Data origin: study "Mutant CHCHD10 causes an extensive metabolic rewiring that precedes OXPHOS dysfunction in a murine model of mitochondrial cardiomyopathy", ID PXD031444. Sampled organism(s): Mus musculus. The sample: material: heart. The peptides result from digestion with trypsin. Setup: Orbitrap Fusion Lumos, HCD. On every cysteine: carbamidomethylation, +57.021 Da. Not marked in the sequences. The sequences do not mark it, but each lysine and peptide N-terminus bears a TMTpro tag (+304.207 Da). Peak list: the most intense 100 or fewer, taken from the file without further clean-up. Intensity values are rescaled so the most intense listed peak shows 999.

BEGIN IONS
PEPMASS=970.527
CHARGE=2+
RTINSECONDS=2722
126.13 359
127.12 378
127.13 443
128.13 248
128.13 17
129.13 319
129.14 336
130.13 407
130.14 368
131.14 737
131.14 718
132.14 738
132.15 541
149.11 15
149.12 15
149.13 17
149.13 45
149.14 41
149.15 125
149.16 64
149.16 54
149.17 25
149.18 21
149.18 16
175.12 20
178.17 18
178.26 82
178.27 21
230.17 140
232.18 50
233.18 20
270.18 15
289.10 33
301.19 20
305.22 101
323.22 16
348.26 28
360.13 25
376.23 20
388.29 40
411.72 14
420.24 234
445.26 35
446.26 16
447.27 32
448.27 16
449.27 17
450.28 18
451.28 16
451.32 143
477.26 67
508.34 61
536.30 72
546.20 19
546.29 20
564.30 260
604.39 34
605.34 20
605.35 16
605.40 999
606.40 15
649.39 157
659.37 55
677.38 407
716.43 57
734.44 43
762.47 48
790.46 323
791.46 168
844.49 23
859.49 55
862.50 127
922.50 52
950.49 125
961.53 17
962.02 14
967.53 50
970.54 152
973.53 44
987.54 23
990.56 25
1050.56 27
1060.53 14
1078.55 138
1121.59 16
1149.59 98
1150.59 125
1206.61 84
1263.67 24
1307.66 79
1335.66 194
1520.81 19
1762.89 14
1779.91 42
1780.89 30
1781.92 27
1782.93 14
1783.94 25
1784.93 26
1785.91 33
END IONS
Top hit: DGSLICQAGEPGK - 99%
Formula: C70[13C]14H140N18[15N]4O27S; Theoretical neutral mass: 1939.0330 Da; Explained intensity: 84%; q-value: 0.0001; From protein: Myomesin 2 (Myom2, Q14BI5); Neutral mass: 1939.039 Da
Matched peaks:
| m/z | ion |
|---|---|
| 126.13 | reporter |
| 127.12 | reporter |
| 127.13 | reporter |
| 128.13 | reporter |
| 128.13 | reporter |
| 129.13 | reporter |
| 129.14 | reporter |
| 130.13 | reporter |
| 130.14 | reporter |
| 131.14 | reporter |
| 131.14 | reporter |
| 132.14 | reporter |
| 132.15 | reporter |
| 289.10 | int. CQ |
| 305.22 | whole tag |
| 360.13 | int. CQA |
| 420.24 | b(1) |
| 449.27 | a(2) |
| 451.32 | y(1) |
| 477.26 | b(2) |
| 508.34 | y(2) |
| 536.30 | a(3) |
| 546.29 | b(3)-H2O |
| 564.30 | b(3) |
| 605.40 | y(3) |
| 606.40 | y(3) iso1 |
| 649.39 | a(4) |
| 659.37 | b(4)-H2O |
| 677.38 | b(4) |
| 716.43 | y(4)-H2O |
| 734.44 | y(4) |
| 762.47 | a(5) |
| 790.46 | b(5) |
| 844.49 | y(6)-H2O |
| 862.50 | y(6) |
| 922.50 | a(6) |
| 950.49 | b(6) |
| 961.53 | p-H2O^2 |
| 973.53 | y(7)-NH3 |
| 990.56 | y(7) |
| 1050.56 | a(7) |
| 1078.55 | b(7) |
| 1121.59 | a(8) |
| 1149.59 | b(8) |
| 1150.59 | y(8) |
| 1206.61 | b(9) |
| 1263.67 | y(9) |
| 1307.66 | a(10) |
| 1335.66 | b(10) |
| 1520.81 | y(12) |